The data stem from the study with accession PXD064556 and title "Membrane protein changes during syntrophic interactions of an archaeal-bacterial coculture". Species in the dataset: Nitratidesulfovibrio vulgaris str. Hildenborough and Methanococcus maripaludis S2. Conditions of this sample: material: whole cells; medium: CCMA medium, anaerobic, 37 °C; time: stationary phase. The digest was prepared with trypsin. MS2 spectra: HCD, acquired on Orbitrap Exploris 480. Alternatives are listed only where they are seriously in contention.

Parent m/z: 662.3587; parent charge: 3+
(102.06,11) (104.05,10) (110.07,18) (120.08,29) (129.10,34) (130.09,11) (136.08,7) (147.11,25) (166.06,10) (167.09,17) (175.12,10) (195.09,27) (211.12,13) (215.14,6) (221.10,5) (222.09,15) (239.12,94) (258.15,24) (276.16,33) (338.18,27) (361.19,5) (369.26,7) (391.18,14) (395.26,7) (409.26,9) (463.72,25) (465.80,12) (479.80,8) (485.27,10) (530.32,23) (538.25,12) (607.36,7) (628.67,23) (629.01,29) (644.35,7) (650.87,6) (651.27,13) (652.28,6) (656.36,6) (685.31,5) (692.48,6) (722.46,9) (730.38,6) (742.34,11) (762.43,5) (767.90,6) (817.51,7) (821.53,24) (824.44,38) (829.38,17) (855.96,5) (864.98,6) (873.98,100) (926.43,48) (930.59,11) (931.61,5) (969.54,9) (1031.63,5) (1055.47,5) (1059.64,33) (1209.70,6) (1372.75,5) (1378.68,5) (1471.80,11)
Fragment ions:
147.11	y1 +K
276.16	y2 +E
391.18	y3 +D
538.25	y4 +F
742.34	y6 +GF
829.38	y7 +S
926.43	y8 +P
463.72	y8^2
1055.47	y9 +E
767.90	y13^2
824.44	y14^2 +I
873.98	y15^2 +V
628.67	y16^3 +H
239.12	b2 +TH
338.18	b3 +V
607.36	b5 +IR
817.51	b7 +PI
409.26	b7^2
930.59	b8 +L
465.80	b8^2
1059.64	b9 +E
530.32	b9^2
650.87	b12^2 +PSG
129.10	y1-H2O
130.09	y1-NH3
258.15	y2-H2O
864.98	y15-H2O^2
221.10	b2-H2O
211.12	a2
1031.63	a9
656.36	parent-H2O^3
369.26	VIR internal
102.06	imm. E
110.07	imm. H
120.08	imm. F
629.01	y16^3+i
Call: THVIRPILEPSGFFDEK, probability 0.99
Elemental formula: C92H141N23O26 | Theoretical neutral mass: 1984.0418 Da | Error: +6.3 ppm | Explained intensity: 75% | Cleavages seen: 15 of 16 | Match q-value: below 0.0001 | Residues the ladder does not order: P6-I7